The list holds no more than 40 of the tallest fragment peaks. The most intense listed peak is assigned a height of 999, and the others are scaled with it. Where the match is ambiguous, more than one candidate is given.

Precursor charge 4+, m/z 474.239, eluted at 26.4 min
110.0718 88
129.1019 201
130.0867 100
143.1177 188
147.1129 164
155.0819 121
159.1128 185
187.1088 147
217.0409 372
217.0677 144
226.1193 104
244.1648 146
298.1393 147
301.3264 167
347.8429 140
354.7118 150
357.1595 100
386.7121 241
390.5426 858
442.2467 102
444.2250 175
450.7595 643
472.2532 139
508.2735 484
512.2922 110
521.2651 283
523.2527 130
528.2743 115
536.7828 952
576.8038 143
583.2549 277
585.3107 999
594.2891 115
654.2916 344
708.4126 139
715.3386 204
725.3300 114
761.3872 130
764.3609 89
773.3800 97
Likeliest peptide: MPGAPEAAPGDGAGAGRQRK 90%
Modified residues: none | Bonds covered: 8 of 19 | Protein match: Rho-associated protein kinase 2 (Rock2, P70336) | Residues: 10-29 | Protein's organism: Mus musculus
Matched peaks:
y1-H2O	129.1019
y1-NH3	130.0867
y1	147.1129
int. PG	155.0819
int. PGA	226.1193
int. APE	298.1393
b4	357.1595
y12^3+	390.5426
y9-NH3^2+	442.2467
y9^2+	450.7595
y10^2+	508.2735
int. PGAPEA	523.2527
y11-NH3^2+	528.2743
y11^2+	536.7828
b6	583.2549
y12^2+	585.3107
b7	654.2916
b8	725.3300

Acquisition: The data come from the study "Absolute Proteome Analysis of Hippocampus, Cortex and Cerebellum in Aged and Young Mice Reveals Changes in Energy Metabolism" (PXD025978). The sample analysed here came from Mus musculus. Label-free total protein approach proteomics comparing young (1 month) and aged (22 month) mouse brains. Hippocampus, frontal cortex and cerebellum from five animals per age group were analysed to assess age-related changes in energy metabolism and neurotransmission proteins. The proteins had been digested by trypsin. Acquisition details: instrument Q Exactive HF, fragmentation HCD.